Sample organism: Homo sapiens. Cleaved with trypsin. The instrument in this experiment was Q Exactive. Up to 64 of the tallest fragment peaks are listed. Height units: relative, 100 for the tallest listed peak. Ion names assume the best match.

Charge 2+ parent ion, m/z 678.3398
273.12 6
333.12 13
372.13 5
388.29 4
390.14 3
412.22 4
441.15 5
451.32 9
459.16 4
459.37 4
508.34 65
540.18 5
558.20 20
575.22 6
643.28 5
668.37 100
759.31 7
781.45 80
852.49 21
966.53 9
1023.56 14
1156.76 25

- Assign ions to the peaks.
  451.32 = y1 +K(+304.21), 508.34 = y2 +G, 668.37 = y3 +C(+57.02), 781.45 = y4 +L, 852.49 = y5 +A, 966.53 = y6 +N, 1023.56 = y7 +G, 333.12 = b3 +C(+57.02)AT, 390.14 = b4 +G, 575.22 = b6 +NA, 372.13 = b4-H2O, 558.20 = b6-NH3, 273.12 = internal TGN

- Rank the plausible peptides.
  C(+57.02)ATGNALC(+57.02)GK(+304.21)
Est. probability: 0.99
Alternatives: nothing close